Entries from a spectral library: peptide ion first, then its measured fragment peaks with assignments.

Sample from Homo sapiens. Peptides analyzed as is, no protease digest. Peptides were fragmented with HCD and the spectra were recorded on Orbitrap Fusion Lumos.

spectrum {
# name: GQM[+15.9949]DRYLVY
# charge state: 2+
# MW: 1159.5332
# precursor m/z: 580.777
| m/z | Intensity | label |
| :-: | :-: | :-: |
| 110.071 | 10 |  |
| 120.081 | 25 |  |
| 129.066 | 7 |  |
| 129.102 | 21 |  |
| 136.076 | 40 | Y immonium |
| 165.055 | 23 |  |
| 169.060 | 8 | b2-NH3 |
| 182.081 | 52 | y1 |
| 186.087 | 12 | b2 |
| 187.107 | 8 |  |
| 201.123 | 7 |  |
| 281.150 | 19 | y2 |
| 346.119 | 18 |  |
| 347.122 | 40 |  |
| 370.163 | 10 |  |
| 418.192 | 13 |  |
| 426.706 | 50 |  |
| 432.192 | 7 | b7-NH3^2 |
| 463.150 | 9 |  |
| 466.241 | 10 |  |
| 467.726 | 8 |  |
| 476.241 | 15 |  |
| 567.289 | 32 |  |
| 604.251 | 8 | b5 |
| 680.372 | 16 |  |
| 695.319 | 8 |  |
| 703.319 | 10 | b6-CH4SO |
| 767.315 | 18 | b6 |
| 767.403 | 15 |  |
| 788.403 | 8 |  |
| 816.398 | 12 | b7-CH4SO |
| 828.427 | 12 | y6 |
| 852.402 | 21 | a7 |
| 880.398 | 100 | b7 |
| 887.473 | 8 |  |
| 911.463 | 12 | y7-CH4SO |
| 915.469 | 19 | b8-CH4SO |
| 951.473 | 17 | a8 |
| 975.458 | 21 | y7 |
| 979.469 | 46 | b8 |
}
Chance of being right: 99%

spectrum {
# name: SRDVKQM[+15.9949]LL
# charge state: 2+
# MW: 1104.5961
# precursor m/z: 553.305
| m/z | Intensity | label |
| :-: | :-: | :-: |
| 110.071 | 12 |  |
| 129.102 | 5 |  |
| 136.076 | 6 |  |
| 182.081 | 6 |  |
| 195.087 | 4 |  |
| 233.132 | 5 |  |
| 239.114 | 10 |  |
| 245.186 | 7 | y2 |
| 348.693 | 8 | b6-H2O^2 |
| 359.167 | 8 | b3 |
| 390.703 | 5 |  |
| 399.217 | 41 |  |
| 431.216 | 19 | b7^2 |
| 433.248 | 4 |  |
| 441.761 | 19 |  |
| 447.246 | 6 |  |
| 455.759 | 31 |  |
| 458.236 | 16 | b4 |
| 464.764 | 7 |  |
| 465.244 | 5 |  |
| 473.761 | 42 |  |
| 478.752 | 5 | b8-H2O^2 |
| 479.248 | 8 | b8-NH3^2 |
| 487.758 | 22 | b8^2 |
| 496.764 | 15 |  |
| 498.305 | 4 |  |
| 502.173 | 7 |  |
| 512.796 | 7 |  |
| 517.281 | 4 | int. KQM[+15.9949]L |
| 521.306 | 100 | precursor-CH4SO^2 |
| 530.303 | 6 |  |
| 544.299 | 5 | precursor-H2O^2 |
| 544.795 | 8 | precursor-NH3^2 |
| 586.331 | 22 | b5 |
| 696.380 | 5 | b6-H2O |
| 714.390 | 17 | b6 |
| 735.187 | 5 |  |
| 836.235 | 6 |  |
| 861.425 | 5 | b7 |
| 866.282 | 11 |  |
}
Chance of being right: 99%

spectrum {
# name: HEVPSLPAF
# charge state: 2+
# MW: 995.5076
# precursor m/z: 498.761
| m/z | Intensity | label |
| :-: | :-: | :-: |
| 110.071 | 12 | H immonium |
| 114.091 | 10 |  |
| 120.081 | 71 | F immonium |
| 129.102 | 13 |  |
| 132.102 | 20 |  |
| 136.076 | 53 |  |
| 141.102 | 33 | int. PA-CO |
| 143.118 | 11 |  |
| 166.086 | 58 | y1 |
| 169.097 | 51 | int. PA |
| 178.210 | 10 |  |
| 178.219 | 22 |  |
| 217.082 | 8 |  |
| 237.123 | 31 | y2 |
| 241.155 | 16 |  |
| 267.109 | 20 | b2 |
| 277.085 | 8 |  |
| 322.187 | 8 |  |
| 329.150 | 33 |  |
| 334.176 | 62 | y3 |
| 348.166 | 26 | b3-H2O |
| 366.177 | 55 | b3 |
| 369.239 | 11 |  |
| 390.169 | 10 |  |
| 462.930 | 11 |  |
| 464.910 | 22 |  |
| 469.314 | 12 |  |
| 480.942 | 17 |  |
| 481.295 | 10 |  |
| 481.339 | 24 |  |
| 482.918 | 8 |  |
| 532.253 | 17 | b5-H2O |
| 550.262 | 17 | b5 |
| 564.276 | 22 |  |
| 598.299 | 25 |  |
| 635.351 | 20 | a6 |
| 645.336 | 24 | b6-H2O |
| 663.346 | 100 | b6 |
| 766.390 | 16 |  |
| 803.437 | 8 |  |
}
Chance of being right: 99%

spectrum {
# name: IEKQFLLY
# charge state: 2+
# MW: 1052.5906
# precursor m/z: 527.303
| m/z | Intensity | label |
| :-: | :-: | :-: |
| 120.081 | 17 | F immonium |
| 129.102 | 12 |  |
| 136.076 | 34 | Y immonium |
| 165.055 | 40 |  |
| 182.081 | 100 | y1 |
| 199.181 | 9 | int. LL-CO |
| 215.139 | 32 | a2 |
| 227.175 | 10 | int. LL |
| 240.134 | 8 |  |
| 243.134 | 25 | b2 |
| 276.134 | 8 | int. QF |
| 295.165 | 47 | y2 |
| 309.684 | 9 |  |
| 343.716 | 12 |  |
| 357.714 | 9 |  |
| 366.226 | 63 |  |
| 380.223 | 10 | b6^2 |
| 389.218 | 19 | int. QFL |
| 400.257 | 9 |  |
| 422.769 | 14 |  |
| 499.287 | 12 | b4 |
| 502.303 | 11 | int. QFLL |
| 509.105 | 11 |  |
| 517.313 | 30 | int. KQFL |
| 612.372 | 8 |  |
| 618.362 | 8 | a5 |
| 628.345 | 14 | b5-H2O |
| 629.328 | 8 | b5-NH3 |
| 630.397 | 32 |  |
| 646.357 | 38 | b5 |
| 674.351 | 12 |  |
| 714.419 | 11 |  |
| 731.446 | 12 | a6 |
| 741.429 | 19 | b6-H2O |
| 742.417 | 22 | b6-NH3 |
| 759.440 | 89 | b6 |
| 811.472 | 44 | y6 |
| 855.497 | 8 | b7-NH3 |
| 872.524 | 28 | b7 |
| 940.514 | 28 | y7 |
}
Chance of being right: 99%

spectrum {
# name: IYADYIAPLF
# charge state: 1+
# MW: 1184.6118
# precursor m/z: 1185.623
| m/z | Intensity | label |
| :-: | :-: | :-: |
| 116.420 | 17 |  |
| 120.694 | 18 |  |
| 140.648 | 17 |  |
| 150.538 | 19 |  |
| 150.549 | 21 |  |
| 150.559 | 43 |  |
| 150.568 | 81 |  |
| 150.580 | 83 |  |
| 150.591 | 45 |  |
| 150.600 | 32 |  |
| 150.610 | 18 |  |
| 154.472 | 19 |  |
| 165.307 | 18 |  |
| 178.213 | 28 |  |
| 178.221 | 28 |  |
| 183.149 | 38 |  |
| 206.671 | 21 |  |
| 211.144 | 29 |  |
| 277.155 | 30 | b2 |
| 294.734 | 20 |  |
| 328.868 | 26 |  |
| 348.192 | 44 | b3 |
| 350.134 | 100 |  |
| 376.224 | 36 | y3 |
| 392.181 | 37 |  |
| 412.375 | 24 |  |
| 431.670 | 24 |  |
| 463.220 | 80 | b4 |
| 507.753 | 24 |  |
| 507.801 | 25 |  |
| 513.199 | 36 |  |
| 534.259 | 47 |  |
| 626.282 | 34 | b5 |
| 771.008 | 28 |  |
| 866.986 | 30 |  |
| 984.465 | 29 |  |
}
Chance of being right: 98%